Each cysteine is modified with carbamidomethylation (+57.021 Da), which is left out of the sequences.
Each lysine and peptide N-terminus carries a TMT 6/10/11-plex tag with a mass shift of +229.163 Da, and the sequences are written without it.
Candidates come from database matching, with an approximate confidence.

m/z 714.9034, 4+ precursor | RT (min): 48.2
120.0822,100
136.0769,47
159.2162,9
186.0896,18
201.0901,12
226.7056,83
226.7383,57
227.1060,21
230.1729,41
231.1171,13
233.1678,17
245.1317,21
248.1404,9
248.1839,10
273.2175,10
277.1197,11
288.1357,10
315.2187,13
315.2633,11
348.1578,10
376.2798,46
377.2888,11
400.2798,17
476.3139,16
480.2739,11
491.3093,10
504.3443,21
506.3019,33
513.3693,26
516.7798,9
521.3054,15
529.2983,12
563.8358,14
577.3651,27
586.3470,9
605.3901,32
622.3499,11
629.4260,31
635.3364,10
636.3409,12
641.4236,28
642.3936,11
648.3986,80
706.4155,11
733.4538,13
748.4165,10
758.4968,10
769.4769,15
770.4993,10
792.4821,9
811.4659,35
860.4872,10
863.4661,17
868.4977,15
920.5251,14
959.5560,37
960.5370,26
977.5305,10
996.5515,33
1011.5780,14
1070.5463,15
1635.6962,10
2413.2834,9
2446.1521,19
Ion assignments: y(1) = 376.28 | y(2) = 504.34 | y(3) = 605.39 | y(4) = 733.45 | y(6) = 959.56 | y(6)^2+ = 480.27 | b(2) = 400.28 | b(3) = 513.37 | b(4) = 641.42 | b(5) = 769.48 | b(7) = 1011.58 | y(8)-NH3^2+ = 563.84 | int AEF = 348.16 | immonium F = 120.08 | cleaved tag = 230.17 | y(1) isotope = 377.29
Peptide: GILQQNQIIAEFEALPEQTQK
Confidence: high
Could also be: none
Modifications: only the fixed ones; Elemental formula: C122[13C]8H212N30[15N]2O39; Monoisotopic mass: 2855.5799 Da; Precursor error: +1.6 ppm; Intensity explained: 32%; Observed mass: 2855.584 Da

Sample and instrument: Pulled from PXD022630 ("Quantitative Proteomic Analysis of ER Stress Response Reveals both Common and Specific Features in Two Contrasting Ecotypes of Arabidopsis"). The sample is from Arabidopsis thaliana. Sample conditions: material: whole seedlings. Protein digestion was performed with trypsin. Data were collected with HCD fragmentation on Q Exactive.